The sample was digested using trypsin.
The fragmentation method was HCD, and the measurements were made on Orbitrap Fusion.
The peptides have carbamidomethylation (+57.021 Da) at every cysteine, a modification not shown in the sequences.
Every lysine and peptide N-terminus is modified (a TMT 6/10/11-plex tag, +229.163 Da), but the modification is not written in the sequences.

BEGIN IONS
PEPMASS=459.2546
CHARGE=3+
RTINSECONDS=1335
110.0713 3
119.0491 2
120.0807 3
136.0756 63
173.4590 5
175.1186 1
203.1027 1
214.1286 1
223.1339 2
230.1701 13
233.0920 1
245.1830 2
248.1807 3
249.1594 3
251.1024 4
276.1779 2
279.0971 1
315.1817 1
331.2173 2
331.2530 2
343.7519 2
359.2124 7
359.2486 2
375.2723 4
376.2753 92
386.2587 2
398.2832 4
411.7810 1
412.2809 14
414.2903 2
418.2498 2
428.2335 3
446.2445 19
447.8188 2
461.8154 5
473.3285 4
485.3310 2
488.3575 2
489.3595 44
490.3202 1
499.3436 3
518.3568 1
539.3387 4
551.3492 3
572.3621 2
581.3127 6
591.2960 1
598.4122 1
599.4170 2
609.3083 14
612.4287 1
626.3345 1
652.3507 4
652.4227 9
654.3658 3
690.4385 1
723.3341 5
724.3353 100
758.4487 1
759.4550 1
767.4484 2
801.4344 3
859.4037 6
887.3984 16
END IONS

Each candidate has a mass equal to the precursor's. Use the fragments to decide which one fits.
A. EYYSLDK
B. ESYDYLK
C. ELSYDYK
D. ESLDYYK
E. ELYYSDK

It is B, ESYDYLK.

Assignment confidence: 99%
Labelled peaks: 136.08 [immonium Y], 230.17 [cleaved tag], 233.09 [internal SY-H2O], 245.18 [y_2 2+], 251.10 [internal SY], 279.10 [internal YD], 331.22 [a_1], 359.21 [b_1], 359.25 [y_1-NH3], 376.28 [y_1], 418.25 [a_2], 428.23 [b_2-H2O], 446.24 [b_2], 489.36 [y_2], 581.31 [a_3], 591.30 [b_3-H2O], 609.31 [b_3], 652.42 [y_3], 724.34 [b_4], 767.45 [y_4], 859.40 [a_5], 887.40 [b_5]